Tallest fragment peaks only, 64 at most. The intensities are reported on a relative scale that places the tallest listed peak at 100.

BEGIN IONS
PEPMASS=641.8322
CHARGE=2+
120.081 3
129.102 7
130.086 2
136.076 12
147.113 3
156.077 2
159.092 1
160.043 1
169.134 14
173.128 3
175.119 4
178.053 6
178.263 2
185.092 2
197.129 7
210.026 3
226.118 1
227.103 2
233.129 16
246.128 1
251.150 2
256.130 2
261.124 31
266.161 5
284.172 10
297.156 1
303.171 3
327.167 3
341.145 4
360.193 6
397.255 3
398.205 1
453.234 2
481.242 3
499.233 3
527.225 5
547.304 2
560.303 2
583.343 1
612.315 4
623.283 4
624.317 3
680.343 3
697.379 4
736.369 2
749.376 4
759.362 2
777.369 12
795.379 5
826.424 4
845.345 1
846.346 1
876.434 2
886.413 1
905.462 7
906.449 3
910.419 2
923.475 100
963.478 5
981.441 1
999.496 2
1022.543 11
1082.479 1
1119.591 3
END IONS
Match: YPVPENWLHK
Posterior probability: 99%
Other candidates: nothing close
Chemical formula: C62H87N15O15; Error: -0.6 ppm; Intensity explained: 76%; Bond coverage: 9 of 9; From protein: Flap endonuclease 1 (Fen1, P39749); Protein positions: 266-275; Precursor neutral mass: 1281.650 Da; Order not fixed by the main ion series: none
Annotated peaks: y1-H2O = 129.102 | y1-NH3 = 130.086 | immonium Y = 136.076 | y1 = 147.113 | immonium W = 159.092 | int. PV-CO = 169.134 | int. PV = 197.129 | int. PE = 227.103 | a2 = 233.129 | int. LH = 251.150 | b2 = 261.124 | y2-H2O = 266.161 | y2 = 284.172 | int. PEN = 341.145 | b3 = 360.193 | y3 = 397.255 | y7-H2O 2+ = 453.234 | int. PENW = 527.225 | y9 2+ = 560.303 | y4 = 583.343 | y5 = 697.379 | int. PENWLH = 777.369 | y6 = 826.424 | b7 = 886.413 | y7-H2O = 905.462 | y7-NH3 = 906.449 | y7 = 923.475 | b8 = 999.496 | y8 = 1022.543 | y9 = 1119.591

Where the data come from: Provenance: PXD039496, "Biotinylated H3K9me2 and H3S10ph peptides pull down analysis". organism=Mus musculus. Sample conditions: strain: EGFP-SSC cell line; material: spermatogonial stem cell lysate; treatment: H3K9me2 peptide bait; time: 48 h differentiation co-culture; extract: biotin-streptavidin peptide pull-down, on-bead digest. The peptides come from proteins digested with trypsin. The instrument in this experiment was Orbitrap Fusion Lumos. Processing: isotope clusters collapsed and converted to charge 1; other peaks left as measured.